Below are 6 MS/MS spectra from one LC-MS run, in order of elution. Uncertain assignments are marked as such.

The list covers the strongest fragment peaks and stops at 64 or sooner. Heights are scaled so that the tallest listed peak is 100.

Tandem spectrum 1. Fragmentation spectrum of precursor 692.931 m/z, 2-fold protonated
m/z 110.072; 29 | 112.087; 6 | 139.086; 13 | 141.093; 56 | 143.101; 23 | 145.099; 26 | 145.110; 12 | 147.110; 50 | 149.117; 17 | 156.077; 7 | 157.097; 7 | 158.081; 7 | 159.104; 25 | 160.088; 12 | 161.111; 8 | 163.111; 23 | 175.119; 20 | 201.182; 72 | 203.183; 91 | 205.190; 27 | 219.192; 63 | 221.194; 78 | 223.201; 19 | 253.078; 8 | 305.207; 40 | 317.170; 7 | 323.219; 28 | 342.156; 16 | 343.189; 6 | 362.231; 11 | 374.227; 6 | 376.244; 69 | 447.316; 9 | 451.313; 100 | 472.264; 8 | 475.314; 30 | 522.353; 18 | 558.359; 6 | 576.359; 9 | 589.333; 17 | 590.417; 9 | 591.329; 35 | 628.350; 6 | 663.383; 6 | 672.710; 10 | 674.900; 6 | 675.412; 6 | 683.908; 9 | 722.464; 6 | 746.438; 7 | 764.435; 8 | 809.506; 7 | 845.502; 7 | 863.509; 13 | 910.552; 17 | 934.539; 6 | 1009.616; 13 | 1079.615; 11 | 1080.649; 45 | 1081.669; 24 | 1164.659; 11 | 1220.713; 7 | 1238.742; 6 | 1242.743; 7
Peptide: [+304.2054]-AVTSTVAK[+304.2054]
Probability: 0.99
Formula: C47[13C]14H109N15[15N]2O18; Backbone bonds with an ion: 7 of 7; Specificity: one end was not made by the enzyme
What each peak is:
- 451.313: y1
- 522.353: y2
- 722.464: y4
- 809.506: y5
- 910.552: y6
- 1009.616: y7
- 376.244: b1
- 475.314: b2
- 576.359: b3
- 663.383: b4
- 764.435: b5
- 863.509: b6
- 934.539: b7
- 558.359: b3-H2O
- 746.438: b5-H2O
- 845.502: b6-H2O
- 447.316: a2
- 305.207: tag ion

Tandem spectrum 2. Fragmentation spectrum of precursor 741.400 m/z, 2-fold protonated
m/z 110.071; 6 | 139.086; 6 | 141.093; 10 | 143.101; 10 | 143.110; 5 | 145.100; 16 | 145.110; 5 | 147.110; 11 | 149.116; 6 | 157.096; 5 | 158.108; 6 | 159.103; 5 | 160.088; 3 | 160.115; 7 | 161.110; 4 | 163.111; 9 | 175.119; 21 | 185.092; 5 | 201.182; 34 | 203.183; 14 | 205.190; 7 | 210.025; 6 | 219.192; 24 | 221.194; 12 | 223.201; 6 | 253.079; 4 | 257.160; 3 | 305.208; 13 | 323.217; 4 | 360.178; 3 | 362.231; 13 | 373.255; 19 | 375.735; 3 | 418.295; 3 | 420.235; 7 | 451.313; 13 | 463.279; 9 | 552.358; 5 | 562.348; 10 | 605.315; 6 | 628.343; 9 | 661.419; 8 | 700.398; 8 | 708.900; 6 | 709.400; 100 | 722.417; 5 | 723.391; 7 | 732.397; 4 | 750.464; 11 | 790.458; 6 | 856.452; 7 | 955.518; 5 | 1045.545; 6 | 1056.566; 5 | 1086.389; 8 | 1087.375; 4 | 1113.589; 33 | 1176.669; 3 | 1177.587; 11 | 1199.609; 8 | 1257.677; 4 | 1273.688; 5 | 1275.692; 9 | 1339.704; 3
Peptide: [+304.2054]-GTVVEGM[+15.9949]DVVR
Probability: 0.85
Other candidates: something else (0.15)
Formula: C55[13C]7H108N17[15N]O21S; Backbone bonds with an ion: 7 of 10; Specificity: one end was not made by the enzyme
What each peak is:
- 175.119: y1
- 373.255: y3
- 362.231: b1
- 463.279: b2
- 562.348: b3
- 661.419: b4
- 790.458: b5
- 257.160: y2-NH3
- 628.343: y6-CH4SO
- 856.452: y8-CH4SO
- 955.518: y9-CH4SO
- 1056.566: y10-CH4SO
- 1045.545: b8-CH4SO
- 709.400: parent-CH4SO++
- 732.397: parent-H2O++

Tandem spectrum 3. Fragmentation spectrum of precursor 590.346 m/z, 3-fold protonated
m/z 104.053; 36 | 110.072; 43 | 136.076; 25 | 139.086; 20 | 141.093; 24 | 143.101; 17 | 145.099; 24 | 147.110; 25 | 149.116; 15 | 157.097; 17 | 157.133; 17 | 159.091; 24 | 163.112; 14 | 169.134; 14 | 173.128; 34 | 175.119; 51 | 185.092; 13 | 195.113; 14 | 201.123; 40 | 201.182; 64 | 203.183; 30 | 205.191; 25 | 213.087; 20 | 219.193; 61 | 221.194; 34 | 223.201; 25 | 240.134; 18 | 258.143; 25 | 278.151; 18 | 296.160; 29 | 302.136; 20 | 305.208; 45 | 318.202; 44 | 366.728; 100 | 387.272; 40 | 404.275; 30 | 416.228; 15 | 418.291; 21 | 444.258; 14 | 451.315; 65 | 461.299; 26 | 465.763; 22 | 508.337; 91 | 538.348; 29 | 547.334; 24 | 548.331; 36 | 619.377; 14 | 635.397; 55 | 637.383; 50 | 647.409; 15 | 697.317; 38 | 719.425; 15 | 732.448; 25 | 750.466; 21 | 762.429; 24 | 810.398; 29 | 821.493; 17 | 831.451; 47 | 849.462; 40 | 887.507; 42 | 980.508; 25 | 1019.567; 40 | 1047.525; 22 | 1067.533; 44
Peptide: [+304.2054]-GVSVDSVAIEGK[+304.2054]
Probability: 0.99
Formula: C63[13C]14H133N19[15N]2O25; Backbone bonds with an ion: 10 of 11; Specificity: one end was not made by the enzyme
What each peak is:
- 451.315: y1
- 508.337: y2
- 637.383: y3
- 750.466: y4
- 821.493: y5
- 461.299: b2
- 548.331: b3
- 647.409: b4
- 762.429: b5
- 849.462: b6
- 1019.567: b8
- 619.377: y3-H2O
- 732.448: y4-H2O
- 366.728: y4-H2O++
- 831.451: b6-H2O
- 240.134: int(SVA-H2O)
- 258.143: int(SVA)
- 302.136: int(SVD)

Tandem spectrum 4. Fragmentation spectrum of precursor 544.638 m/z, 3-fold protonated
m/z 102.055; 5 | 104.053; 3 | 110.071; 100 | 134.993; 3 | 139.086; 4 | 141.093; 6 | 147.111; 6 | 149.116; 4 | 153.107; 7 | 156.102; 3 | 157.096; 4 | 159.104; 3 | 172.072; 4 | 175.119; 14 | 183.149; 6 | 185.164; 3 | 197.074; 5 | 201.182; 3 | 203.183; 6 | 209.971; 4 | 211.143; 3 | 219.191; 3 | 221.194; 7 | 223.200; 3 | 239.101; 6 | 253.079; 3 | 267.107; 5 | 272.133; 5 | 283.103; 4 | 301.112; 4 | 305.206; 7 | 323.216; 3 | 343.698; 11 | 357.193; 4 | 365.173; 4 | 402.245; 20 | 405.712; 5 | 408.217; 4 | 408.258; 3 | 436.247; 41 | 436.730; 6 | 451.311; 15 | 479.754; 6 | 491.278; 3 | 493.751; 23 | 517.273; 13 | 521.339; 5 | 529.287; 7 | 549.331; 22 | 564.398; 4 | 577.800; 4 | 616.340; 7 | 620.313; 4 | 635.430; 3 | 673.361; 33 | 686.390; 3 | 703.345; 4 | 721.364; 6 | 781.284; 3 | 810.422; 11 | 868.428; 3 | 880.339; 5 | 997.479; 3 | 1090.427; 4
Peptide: [+304.2054]-GEETFEALK[+304.2054]
Probability: 0.90
Formula: C59[13C]14H118N16[15N]2O23; Backbone bonds with an ion: 7 of 8; Specificity: one end was not made by the enzyme
What each peak is:
- 451.311: y1
- 564.398: y2
- 635.430: y3
- 491.278: b2
- 620.313: b3
- 721.364: b4
- 868.428: b5
- 997.479: b6
- 703.345: b4-H2O
- 102.055: immonium E

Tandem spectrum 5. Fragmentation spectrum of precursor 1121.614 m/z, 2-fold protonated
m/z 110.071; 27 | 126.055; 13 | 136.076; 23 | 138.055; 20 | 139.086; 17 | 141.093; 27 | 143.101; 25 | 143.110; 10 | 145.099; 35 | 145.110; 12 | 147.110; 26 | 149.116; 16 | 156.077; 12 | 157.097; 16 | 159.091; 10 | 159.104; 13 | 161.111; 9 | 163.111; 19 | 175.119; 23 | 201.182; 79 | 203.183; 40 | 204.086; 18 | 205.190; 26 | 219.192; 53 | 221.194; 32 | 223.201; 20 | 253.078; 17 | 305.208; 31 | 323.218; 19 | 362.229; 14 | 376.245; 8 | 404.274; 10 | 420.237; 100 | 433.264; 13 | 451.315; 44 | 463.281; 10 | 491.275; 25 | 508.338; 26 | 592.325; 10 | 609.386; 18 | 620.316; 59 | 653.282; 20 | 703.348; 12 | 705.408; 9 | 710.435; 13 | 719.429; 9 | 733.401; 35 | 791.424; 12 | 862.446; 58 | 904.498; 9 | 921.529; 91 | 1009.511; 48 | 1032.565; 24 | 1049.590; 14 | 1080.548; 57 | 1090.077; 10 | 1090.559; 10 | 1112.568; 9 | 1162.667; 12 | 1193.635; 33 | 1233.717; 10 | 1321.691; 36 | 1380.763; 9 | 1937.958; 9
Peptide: [+304.2054]-DAELEFAIQPNTTGK[+304.2054]
Probability: 0.99
Formula: C85[13C]14H160N24[15N]2O32; Backbone bonds with an ion: 13 of 14; Specificity: one end was not made by the enzyme
What each peak is:
- 451.315: y1
- 508.338: y2
- 609.386: y3
- 710.435: y4
- 921.529: y6
- 1049.590: y7
- 1162.667: y8
- 1233.717: y9
- 1380.763: y10
- 420.237: b1
- 491.275: b2
- 620.316: b3
- 733.401: b4
- 862.446: b5
- 1009.511: b6
- 1080.548: b7
- 1193.635: b8
- 1321.691: b9
- 904.498: y6-NH3
- 1032.565: y7-NH3
- 463.281: a2
- 592.325: a3
- 705.408: a4

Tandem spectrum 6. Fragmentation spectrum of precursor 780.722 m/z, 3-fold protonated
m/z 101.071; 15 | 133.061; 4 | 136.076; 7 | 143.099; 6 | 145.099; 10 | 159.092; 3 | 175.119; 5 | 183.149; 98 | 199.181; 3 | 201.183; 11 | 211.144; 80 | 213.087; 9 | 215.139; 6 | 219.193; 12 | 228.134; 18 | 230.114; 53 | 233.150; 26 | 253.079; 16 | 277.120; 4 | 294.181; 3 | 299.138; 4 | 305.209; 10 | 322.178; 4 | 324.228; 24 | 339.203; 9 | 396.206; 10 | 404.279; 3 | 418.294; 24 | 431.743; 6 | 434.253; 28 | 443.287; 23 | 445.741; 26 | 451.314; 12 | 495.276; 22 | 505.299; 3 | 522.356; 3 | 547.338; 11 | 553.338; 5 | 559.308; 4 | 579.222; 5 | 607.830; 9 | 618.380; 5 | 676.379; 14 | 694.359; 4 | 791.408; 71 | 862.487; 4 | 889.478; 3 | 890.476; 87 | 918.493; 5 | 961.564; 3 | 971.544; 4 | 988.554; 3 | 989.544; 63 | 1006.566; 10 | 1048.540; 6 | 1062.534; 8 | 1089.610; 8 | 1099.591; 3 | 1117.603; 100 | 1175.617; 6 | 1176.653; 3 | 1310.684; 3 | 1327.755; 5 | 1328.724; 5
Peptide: [+304.2054]-EALGGADSGLTEFESATGIPN
Probability: 0.80
Other candidates: something else (0.20)
What each peak is:
- 133.061: y1
- 230.114: y2
- 434.253: b1
- 505.299: b2
- 618.380: b3
- 918.493: b7
- 1062.534: b9
- 1175.617: b10
- 213.087: y2-NH3

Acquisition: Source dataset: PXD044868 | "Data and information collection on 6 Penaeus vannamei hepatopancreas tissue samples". The sample derives from Penaeus vannamei. Sample details: material: hepatopancreas; treatment: white spot syndrome virus infection; time: 12 h post infection. Proteolysis was carried out with trypsin. Data were collected on Q Exactive HF.